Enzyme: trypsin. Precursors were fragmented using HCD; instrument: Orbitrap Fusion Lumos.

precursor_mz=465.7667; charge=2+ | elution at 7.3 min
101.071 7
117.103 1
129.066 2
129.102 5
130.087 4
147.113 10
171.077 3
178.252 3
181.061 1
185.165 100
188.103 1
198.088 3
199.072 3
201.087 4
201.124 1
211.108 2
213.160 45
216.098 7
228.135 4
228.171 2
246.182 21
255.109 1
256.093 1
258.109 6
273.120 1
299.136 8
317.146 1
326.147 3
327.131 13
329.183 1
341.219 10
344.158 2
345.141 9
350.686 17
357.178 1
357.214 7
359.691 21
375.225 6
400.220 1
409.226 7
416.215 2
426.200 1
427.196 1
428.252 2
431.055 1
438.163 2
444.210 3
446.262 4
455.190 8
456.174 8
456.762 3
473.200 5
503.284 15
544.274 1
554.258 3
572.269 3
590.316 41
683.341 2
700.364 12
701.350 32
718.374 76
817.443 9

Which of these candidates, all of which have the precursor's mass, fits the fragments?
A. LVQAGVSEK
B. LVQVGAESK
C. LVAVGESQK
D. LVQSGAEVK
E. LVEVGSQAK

Option D. Count the b and y ions that match: 8 for A, 8 for B, 6 for C, 13 for D and 6 for E.

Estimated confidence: 99%
Annotated peaks: y1+ 147.113, y2+ 246.182, y3+ 375.225, y4+ 446.262, y5+ 503.284, y6+ 590.316, y7+ 718.374, y7++ 359.691, y8+ 817.443, y8++ 409.226, b2+ 213.160, b3+ 341.219, b4+ 428.252, y1-H2O+ 129.102, y1-NH3+ 130.087, y2-H2O+ 228.171, y3-H2O+ 357.214, y7-H2O+ 700.364, y7-NH3+ 701.350, y7-H2O++ 350.686, y8-H2O++ 400.220, a2+ 185.165, parent-H2O++ 456.762, internal GA 129.066, internal QS-CO 188.103, internal QS-H2O 198.088, internal AE 201.087, internal QS 216.098, internal VQ 228.135, internal QSG-H2O 255.109, internal GAE 258.109, internal QSG 273.120, internal QSGA 344.158, internal SGAE 345.141, internal GAEV 357.178, immonium Q 101.071